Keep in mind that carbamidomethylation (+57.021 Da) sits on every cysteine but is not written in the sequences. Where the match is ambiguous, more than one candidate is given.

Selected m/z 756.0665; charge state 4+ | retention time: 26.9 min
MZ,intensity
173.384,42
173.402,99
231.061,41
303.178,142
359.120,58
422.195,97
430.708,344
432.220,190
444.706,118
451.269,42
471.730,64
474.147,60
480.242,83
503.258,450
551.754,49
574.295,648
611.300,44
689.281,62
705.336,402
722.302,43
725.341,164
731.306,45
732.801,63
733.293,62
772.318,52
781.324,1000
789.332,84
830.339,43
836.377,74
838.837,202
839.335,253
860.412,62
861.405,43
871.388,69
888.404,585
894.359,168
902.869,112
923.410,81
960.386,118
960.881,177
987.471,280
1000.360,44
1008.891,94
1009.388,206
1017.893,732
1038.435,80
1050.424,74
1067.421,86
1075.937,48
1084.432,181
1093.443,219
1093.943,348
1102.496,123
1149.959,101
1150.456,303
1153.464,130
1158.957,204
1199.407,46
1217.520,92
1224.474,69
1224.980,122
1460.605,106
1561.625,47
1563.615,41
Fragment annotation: 303.178 (y2), 432.220 (y3), 503.258 (y4), 574.295 (y5), 705.336 (y6), 836.377 (y7), 923.410 (y8), 1038.435 (y9), 1153.464 (y10), 689.281 (y12^2+), 732.801 (y13^2+), 1561.625 (y14), 781.324 (y14^2+), 838.837 (y15^2+), 902.869 (y16^2+), 960.386 (y17^2+), 1017.893 (y18^2+), 1067.421 (y19^2+), 451.269 (b4), 611.300 (b5), 725.341 (b6), 888.404 (b7), 444.706 (b7^2+), 987.471 (b8), 1102.496 (b9), 551.754 (b9^2+), 1217.520 (b10), 1460.605 (b12), 1093.443 (b19^2+), 1158.957 (b20^2+), 1224.474 (b21^2+), 772.318 (y14-H2O^2+), 894.359 (y16-NH3^2+), 1008.891 (y18-H2O^2+), 1009.388 (y18-NH3^2+), 722.302 (b12-NH3^2+), 1084.432 (b19-H2O^2+), 1149.959 (b20-H2O^2+), 1150.456 (b20-NH3^2+), 860.412 (a7), 231.061 (internal DD), 359.120 (internal DDQ), 474.147 (internal DDQD), 839.335 (y15^2+ M+1), 960.881 (y17^2+ M+1), 1093.943 (b19^2+ M+1), 1224.980 (b21^2+ M+1)
Peptide candidates: {"VTIHCNYVDDQDPSSHDDSMMAAEQR": "near certain, 99%"}
Modified residues: only the fixed ones
Intensity explained: 87%
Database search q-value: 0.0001
Measured neutral mass: 3020.237 Da
Stretches of unproven order: V1-H4, S15-H16, Q25-R26

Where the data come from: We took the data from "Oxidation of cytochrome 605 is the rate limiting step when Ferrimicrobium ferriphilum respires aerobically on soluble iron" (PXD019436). The biological material was derived from Ferrimicrobium acidiphilum DSM 19497. The sample: run type: fraction series; strain: DSM 19497; material: cells; fraction: basic reverse phase fraction 04. The protein sample was treated with trypsin for digestion. The fragmentation method was HCD, and the measurements were made on Orbitrap Fusion.